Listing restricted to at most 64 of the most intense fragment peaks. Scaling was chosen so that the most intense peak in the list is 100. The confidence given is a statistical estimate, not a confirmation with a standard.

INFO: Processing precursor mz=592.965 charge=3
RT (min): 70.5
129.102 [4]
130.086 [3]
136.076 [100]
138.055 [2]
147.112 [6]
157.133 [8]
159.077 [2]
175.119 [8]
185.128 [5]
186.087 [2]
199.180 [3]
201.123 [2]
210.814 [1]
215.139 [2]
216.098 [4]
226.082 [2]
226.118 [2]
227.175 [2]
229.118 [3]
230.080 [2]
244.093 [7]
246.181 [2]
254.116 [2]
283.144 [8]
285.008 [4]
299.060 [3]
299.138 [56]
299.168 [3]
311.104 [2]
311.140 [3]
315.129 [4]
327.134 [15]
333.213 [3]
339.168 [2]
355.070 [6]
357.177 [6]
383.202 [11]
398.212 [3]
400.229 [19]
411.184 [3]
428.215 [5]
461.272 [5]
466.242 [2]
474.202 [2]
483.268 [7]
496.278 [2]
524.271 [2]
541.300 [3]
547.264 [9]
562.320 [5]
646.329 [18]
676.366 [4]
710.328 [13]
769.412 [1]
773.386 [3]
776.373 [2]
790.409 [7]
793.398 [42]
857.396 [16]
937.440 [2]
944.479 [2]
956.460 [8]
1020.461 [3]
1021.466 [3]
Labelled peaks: 147.112: y1 | 246.181: y2 | 333.213: y3 | 461.272: y5 | 562.320: y6 | 676.366: y7 | 790.409: y8 | 937.440: y9 | 185.128: b2 | 299.168: b3 | 428.215: b4 | 541.300: b5 | 769.412: b7 | 129.102: y1-H2O | 130.086: y1-NH3 | 773.386: y8-NH3 | 944.479: y10-CH4SO | 411.184: b4-NH3 | 524.271: b5-NH3 | 157.133: a2
Proposed peptide: LANELLDAM[+15.9949]NNTGASVK (0.90)
Modified residues: oxidation on M9
Elemental formula: C73H125N21O28S
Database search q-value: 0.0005
Measured neutral mass: 1775.873 Da
Residues whose order the peaks leave open: L1-A2, L6-D7, G13-A14

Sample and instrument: Fecal proteins reduced (DTT), alkylated (iodoacetamide), SP3 bead clean-up, trypsin digestion, two peptide elution fractions; nanoLC on Acclaim PepMap C18 coupled via TriVersa NanoMate to Q Exactive HF, full MS 350-1550 m/z at 120,000 resolution, label-free. Sample conditions: organism: human gut metagenome; material: feces; clinical group: idiopathic REM sleep behaviour disorder. Proteins were subjected to digestion with trypsin. Spectra from Q Exactive HF.